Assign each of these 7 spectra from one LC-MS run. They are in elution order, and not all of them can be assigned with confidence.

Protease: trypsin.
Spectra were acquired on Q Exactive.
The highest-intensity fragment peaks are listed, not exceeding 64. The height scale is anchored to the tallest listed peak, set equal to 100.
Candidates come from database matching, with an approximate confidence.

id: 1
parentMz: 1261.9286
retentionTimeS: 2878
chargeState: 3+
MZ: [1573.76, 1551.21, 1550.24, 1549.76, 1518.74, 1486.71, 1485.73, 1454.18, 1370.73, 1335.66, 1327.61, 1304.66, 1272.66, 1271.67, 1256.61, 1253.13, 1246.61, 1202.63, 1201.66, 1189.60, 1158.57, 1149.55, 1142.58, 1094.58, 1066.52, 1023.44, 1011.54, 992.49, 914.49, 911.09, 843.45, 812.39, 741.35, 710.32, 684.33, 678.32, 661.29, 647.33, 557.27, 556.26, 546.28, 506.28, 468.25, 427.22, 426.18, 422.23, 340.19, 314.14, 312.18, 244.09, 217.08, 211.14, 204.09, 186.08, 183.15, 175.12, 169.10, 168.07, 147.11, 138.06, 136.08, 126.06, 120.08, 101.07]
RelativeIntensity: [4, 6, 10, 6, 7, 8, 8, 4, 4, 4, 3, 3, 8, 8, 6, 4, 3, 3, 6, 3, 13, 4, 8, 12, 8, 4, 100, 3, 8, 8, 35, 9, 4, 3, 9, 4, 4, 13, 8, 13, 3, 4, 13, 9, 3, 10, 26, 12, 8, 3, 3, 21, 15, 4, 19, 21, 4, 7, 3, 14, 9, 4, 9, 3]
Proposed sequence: TDPLEQGAGDQGLMFGYATNETDVLM(+15.99)PAPVTYAHR with an M+2 precursor
Match confidence: 90%
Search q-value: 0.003
Identified fragments:
| m/z | ion |
|---|---|
| 1011.54 | y9 |
| 843.45 | y7 |
| 340.19 | int. PLE |
| 175.12 | y1 |
| 211.14 | int. PL |
| 183.15 | int. PL-CO |
| 647.33 | y5 |
| 1158.57 | y10 |
| 468.25 | int. PLEQ |
| 556.26 | b5 |
| 314.14 | b3 |
| 1094.58 | y10-CH4SO |
| 422.23 | y7^2 |
| 812.39 | b8 |
| 427.22 | b4 |
| 684.33 | b6 |
| 120.08 | Imm-F |
| 136.08 | Imm-Y |
| 312.18 | y2 |
| 914.49 | y8 |
| 1485.73 | y13 |
| 1271.67 | y11 |
| 1549.76 | y29^2 |
| 506.28 | y9^2 |
| 1370.73 | y12 |
| 741.35 | b7 |
| 169.10 | int. PA |
| 1335.66 | y24^2 |
| 217.08 | b2 |
| 992.49 | y18-H2O^2 |
| 244.09 | int. DQ |
| 101.07 | Imm-Q |
| 546.28 | y4 |

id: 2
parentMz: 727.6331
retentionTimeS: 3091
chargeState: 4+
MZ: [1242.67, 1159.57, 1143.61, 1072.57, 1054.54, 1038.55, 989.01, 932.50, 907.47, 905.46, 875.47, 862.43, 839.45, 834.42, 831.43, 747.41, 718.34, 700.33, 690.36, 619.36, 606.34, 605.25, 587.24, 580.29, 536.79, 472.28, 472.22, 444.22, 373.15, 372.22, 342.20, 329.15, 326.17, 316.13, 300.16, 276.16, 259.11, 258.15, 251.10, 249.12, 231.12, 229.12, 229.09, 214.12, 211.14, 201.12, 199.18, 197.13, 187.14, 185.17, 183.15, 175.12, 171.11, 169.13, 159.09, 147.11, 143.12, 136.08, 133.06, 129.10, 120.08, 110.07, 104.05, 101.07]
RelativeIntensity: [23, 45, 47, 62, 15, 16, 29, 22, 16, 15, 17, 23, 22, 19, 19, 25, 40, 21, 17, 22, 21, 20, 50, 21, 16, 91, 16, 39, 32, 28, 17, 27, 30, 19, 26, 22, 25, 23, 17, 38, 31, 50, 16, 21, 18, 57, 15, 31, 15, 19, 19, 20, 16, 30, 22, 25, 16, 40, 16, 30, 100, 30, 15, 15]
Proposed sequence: EFGGVDILVNNAGIQHVAPLDQFPVEK with an M+1 precursor
Match confidence: 98%
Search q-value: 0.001
Identified fragments:
| m/z | ion |
|---|---|
| 120.08 | Imm-F |
| 472.28 | y4 |
| 1072.57 | y9 |
| 201.12 | int. DI-CO |
| 229.12 | int. DI |
| 587.24 | b6-H2O |
| 1143.61 | y10 |
| 718.34 | b7 |
| 249.12 | a2 |
| 373.15 | b4-H2O |
| 197.13 | int. PV |
| 129.10 | y1-H2O |
| 110.07 | Imm-H |
| 326.17 | int. PLD |
| 169.13 | int. PV-CO |
| 989.01 | y18^2 |
| 329.15 | int. GGVD |
| 259.11 | b2-H2O |
| 747.41 | y6 |
| 147.11 | y1 |
| 862.43 | y7 |
| 258.15 | y2-H2O |
| 1242.67 | y11 |
| 276.16 | y2 |
| 619.36 | y5 |
| 839.45 | y15^2 |
| 214.12 | int. VN |
| 700.33 | b7-H2O |
| 605.25 | b6 |
| 831.43 | b8 |
| 316.13 | b3-H2O |
| 183.15 | int. PL-CO |
| 211.14 | int. PL |
| 690.36 | y12^2 |
| 342.20 | int. DIL |
| 229.09 | int. NN |
| 143.12 | int. GI-CO |
| 536.79 | y9^2 |
| 472.22 | b5-H2O |
| 1038.55 | y19^2 |
| 171.11 | int. GI |
| 1054.54 | y9-H2O |
| 101.07 | Imm-Q |

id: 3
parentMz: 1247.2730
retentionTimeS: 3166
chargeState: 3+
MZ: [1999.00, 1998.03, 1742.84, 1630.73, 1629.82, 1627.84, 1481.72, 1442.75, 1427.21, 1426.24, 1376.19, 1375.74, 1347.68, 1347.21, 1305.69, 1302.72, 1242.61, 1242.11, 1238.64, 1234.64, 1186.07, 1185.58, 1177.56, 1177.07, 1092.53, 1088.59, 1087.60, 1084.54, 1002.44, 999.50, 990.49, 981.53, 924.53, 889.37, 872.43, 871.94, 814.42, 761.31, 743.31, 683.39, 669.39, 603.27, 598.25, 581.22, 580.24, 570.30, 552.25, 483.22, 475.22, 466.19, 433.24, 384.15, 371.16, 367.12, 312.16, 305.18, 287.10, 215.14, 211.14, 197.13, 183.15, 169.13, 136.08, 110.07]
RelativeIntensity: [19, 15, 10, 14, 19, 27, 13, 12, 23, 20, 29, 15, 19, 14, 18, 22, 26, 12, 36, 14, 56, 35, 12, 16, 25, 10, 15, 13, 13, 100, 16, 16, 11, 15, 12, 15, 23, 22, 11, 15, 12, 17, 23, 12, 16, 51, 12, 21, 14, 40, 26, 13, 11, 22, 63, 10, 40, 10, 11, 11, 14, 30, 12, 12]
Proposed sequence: N(+0.98)GNPVDYQTGPIIWGEPGTNGQHAFYQLIHQGTK with an M+1 precursor
Match confidence: 75%
Other contenders: NGN(+0.98)PVDYQTGPIIWGEPGTNGQHAFYQLIHQGTK with an M+1 precursor 15%
Identified fragments for the leading candidate:
| m/z | ion |
|---|---|
| 312.16 | int. PVD |
| 570.30 | y5 |
| 287.10 | b3 |
| 466.19 | b5-NH3 |
| 1627.84 | y14 |
| 433.24 | y4 |
| 814.42 | y14^2 |
| 598.25 | b6 |
| 761.31 | b7 |
| 367.12 | b4-NH3 |
| 483.22 | b5 |
| 1305.69 | y11 |
| 990.49 | y18-NH3^2 |
| 580.24 | b6-H2O |
| 889.37 | b8 |
| 683.39 | y6 |
| 1087.60 | y9 |
| 1234.64 | y10 |
| 475.22 | int. PVDY |
| 384.15 | b4 |
| 136.08 | Imm-Y |
| 581.22 | b6-NH3 |
| 110.07 | Imm-H |
| 1442.75 | y12 |
| 743.31 | b7-H2O |
| 924.53 | y8 |
| 305.18 | y3 |

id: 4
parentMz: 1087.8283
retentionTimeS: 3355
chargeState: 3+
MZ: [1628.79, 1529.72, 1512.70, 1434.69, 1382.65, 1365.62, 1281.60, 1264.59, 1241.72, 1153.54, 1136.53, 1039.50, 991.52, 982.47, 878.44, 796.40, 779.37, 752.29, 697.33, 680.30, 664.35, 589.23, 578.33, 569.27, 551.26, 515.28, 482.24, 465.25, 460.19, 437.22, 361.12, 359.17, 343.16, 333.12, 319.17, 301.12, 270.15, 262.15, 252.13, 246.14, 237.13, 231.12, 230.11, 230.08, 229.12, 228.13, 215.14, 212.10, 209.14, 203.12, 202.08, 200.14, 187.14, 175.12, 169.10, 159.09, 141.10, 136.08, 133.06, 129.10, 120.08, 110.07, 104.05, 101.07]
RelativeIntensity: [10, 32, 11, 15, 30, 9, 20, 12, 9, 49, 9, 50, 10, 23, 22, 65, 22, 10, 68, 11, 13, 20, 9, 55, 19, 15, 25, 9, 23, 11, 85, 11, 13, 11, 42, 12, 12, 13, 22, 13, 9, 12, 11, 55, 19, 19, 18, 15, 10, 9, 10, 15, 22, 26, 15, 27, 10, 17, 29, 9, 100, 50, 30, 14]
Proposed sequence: NDMVEYFGENLDGFVFTQNGWVQSYGSR with an M+2 precursor
Match confidence: 95%
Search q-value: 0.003
Identified fragments:
| m/z | ion |
|---|---|
| 120.08 | Imm-F |
| 361.12 | b3 |
| 697.33 | y6 |
| 796.40 | y7 |
| 230.08 | b2 |
| 569.27 | y5 |
| 1039.50 | y9 |
| 1153.54 | y10 |
| 319.17 | y3 |
| 1529.72 | y13 |
| 104.05 | Imm-M |
| 1382.65 | y12 |
| 159.09 | Imm-W |
| 175.12 | y1 |
| 482.24 | y4 |
| 460.19 | b4 |
| 982.47 | y8 |
| 779.37 | y7-NH3 |
| 589.23 | b5 |
| 1281.60 | y11 |
| 551.26 | y5-H2O |
| 229.12 | int. VE |
| 228.13 | int. NL |
| 136.08 | Imm-Y |
| 212.10 | int. TQ-H2O |
| 200.14 | int. NL-CO |
| 101.07 | Imm-Q |
| 343.16 | int. NLD |
| 262.15 | y2 |
| 301.12 | int. GEN |
| 231.12 | int. MV |
| 333.12 | a3 |
| 230.11 | int. TQ |
| 1512.70 | y13-NH3 |
| 680.30 | y6-NH3 |
| 202.08 | a2 |
| 1628.79 | y14 |
| 752.29 | b6 |
| 1365.62 | y12-NH3 |
| 203.12 | int. MV-CO |

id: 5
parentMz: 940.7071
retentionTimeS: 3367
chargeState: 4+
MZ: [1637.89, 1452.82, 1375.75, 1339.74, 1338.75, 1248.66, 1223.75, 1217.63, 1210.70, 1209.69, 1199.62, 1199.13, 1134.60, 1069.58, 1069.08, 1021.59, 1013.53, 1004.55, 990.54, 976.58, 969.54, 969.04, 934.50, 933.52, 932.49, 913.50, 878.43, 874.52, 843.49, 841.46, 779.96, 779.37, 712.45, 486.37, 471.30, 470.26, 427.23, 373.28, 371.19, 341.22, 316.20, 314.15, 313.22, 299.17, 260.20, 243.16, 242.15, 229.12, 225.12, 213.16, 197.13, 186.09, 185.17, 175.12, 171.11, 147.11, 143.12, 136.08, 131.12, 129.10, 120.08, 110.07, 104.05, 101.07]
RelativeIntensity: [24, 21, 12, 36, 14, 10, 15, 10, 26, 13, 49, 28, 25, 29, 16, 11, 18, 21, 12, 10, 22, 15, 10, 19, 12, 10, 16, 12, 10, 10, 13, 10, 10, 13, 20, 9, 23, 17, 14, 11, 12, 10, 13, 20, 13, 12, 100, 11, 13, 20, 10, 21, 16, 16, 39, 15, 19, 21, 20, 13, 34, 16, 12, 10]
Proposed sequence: FSMPLPMMNIINGGEHADNNVDIQEFMIQPVGAK with an M+2 precursor
Match confidence: 45%
Other contenders: FSMPLPMMNIIN(+0.98)GGEHADNNVDIQEFMIQPVGAK with an M+1 precursor 5%
A deamidated peptide is hard to tell from a heavier isotope of the unmodified one.
Identified fragments for the leading candidate:
| m/z | ion |
|---|---|
| 120.08 | Imm-F |
| 471.30 | y5 |
| 110.07 | Imm-H |
| 147.11 | y1 |
| 129.10 | y1-H2O |
| 990.54 | y9 |
| 104.05 | Imm-M |
| 843.49 | y8 |
| 101.07 | Imm-Q |
| 712.45 | y7 |

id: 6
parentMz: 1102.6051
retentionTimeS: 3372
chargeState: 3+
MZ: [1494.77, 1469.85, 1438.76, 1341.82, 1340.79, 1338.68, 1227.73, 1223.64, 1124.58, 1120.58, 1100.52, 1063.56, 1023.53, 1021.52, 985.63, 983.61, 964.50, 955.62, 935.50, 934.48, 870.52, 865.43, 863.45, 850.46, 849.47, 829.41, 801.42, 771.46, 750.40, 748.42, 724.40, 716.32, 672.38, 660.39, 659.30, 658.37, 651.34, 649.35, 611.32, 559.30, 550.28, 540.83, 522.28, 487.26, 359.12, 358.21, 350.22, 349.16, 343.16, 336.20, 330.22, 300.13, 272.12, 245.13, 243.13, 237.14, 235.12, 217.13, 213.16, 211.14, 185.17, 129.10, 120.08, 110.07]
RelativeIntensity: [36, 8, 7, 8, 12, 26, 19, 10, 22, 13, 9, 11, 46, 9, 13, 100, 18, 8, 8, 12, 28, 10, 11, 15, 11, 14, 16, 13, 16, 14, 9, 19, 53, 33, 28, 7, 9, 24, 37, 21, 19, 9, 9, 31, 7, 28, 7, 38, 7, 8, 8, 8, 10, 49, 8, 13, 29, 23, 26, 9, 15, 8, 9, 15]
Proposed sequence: LVVPHNPIIPFIEGDGIGVDVTPAMIHVVDAA
Match confidence: 90%
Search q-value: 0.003
Identified fragments:
| m/z | ion |
|---|---|
| 983.61 | b9 |
| 672.38 | int. PHNPII |
| 1023.53 | y10 |
| 349.16 | int. PHN |
| 611.32 | y6 |
| 1494.77 | y15 |
| 487.26 | int. PFIE |
| 870.52 | b8 |
| 358.21 | int. IPF |
| 659.30 | int. PFIEGD |
| 1338.68 | y13 |
| 213.16 | b2 |
| 649.35 | int. PAMIHV |
| 1124.58 | y11 |
| 559.30 | int. PHNPI |
| 1227.73 | b11 |
| 550.28 | int. PAMIH |
| 110.07 | Imm-H |
| 185.17 | a2 |
| 272.12 | int. GVD |
| 1223.64 | y12 |
| 120.08 | Imm-F |
| 724.40 | y7 |
| 540.83 | b10^2 |
| 336.20 | int. HVV |
| 1469.85 | b13 |
| 350.22 | int. IHV |
| 359.12 | int. EGDG |
| 343.16 | int. GDGI |

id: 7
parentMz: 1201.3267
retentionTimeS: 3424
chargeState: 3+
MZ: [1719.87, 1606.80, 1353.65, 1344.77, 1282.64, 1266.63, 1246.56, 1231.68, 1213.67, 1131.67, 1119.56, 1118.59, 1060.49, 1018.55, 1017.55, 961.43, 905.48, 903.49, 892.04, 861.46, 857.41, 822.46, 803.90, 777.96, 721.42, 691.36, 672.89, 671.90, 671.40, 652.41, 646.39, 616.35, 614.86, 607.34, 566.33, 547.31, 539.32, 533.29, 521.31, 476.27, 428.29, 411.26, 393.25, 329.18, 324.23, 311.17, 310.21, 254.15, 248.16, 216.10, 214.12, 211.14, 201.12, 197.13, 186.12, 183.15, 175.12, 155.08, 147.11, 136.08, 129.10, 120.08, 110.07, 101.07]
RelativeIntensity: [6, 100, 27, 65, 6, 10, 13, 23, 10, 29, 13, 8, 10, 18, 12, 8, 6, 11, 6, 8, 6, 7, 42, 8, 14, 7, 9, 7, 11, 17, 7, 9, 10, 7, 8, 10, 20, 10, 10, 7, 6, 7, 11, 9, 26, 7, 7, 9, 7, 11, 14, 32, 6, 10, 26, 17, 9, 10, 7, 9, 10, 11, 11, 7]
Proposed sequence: NVPVIGGHSGVTILPLLSQIPGVSFTDQEVADLTK
Match confidence: 99%
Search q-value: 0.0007
Identified fragments:
| m/z | ion |
|---|---|
| 1606.80 | y15 |
| 1344.77 | b14 |
| 803.90 | y15^2 |
| 211.14 | int. LP |
| 1353.65 | y12 |
| 186.12 | a2 |
| 324.23 | int. ILP |
| 1231.68 | b13 |
| 539.32 | int. PLLSQ |
| 183.15 | int. LP-CO |
| 652.41 | int. PLLSQI |
| 721.42 | b15^2 |
| 214.12 | b2 |
| 1119.56 | y10 |
| 1017.55 | b11 |
| 110.07 | Imm-H |
| 903.49 | y8 |
| 216.10 | int. SQ |
| 120.08 | Imm-F |
| 129.10 | y1-H2O |
| 155.08 | int. PG |
| 1266.63 | y11 |
| 1213.67 | b13-H2O |
| 197.13 | int. VP |
| 547.31 | y5 |
| 672.89 | b14^2 |
| 329.18 | int. LSQ |
| 616.35 | b13^2 |
| 254.15 | int. PGV |
| 777.96 | b16^2 |
| 1118.59 | b12 |
| 861.46 | b9 |
| 607.34 | b13-H2O^2 |
| 411.26 | int. PLLS |
| 101.07 | Imm-Q |
| 476.27 | y4 |
| 311.17 | b3 |
| 147.11 | y1 |
| 248.16 | y2 |
| 310.21 | int. PVI |
| 646.39 | y6 |
| 1719.87 | y16 |
| 201.12 | int. VT |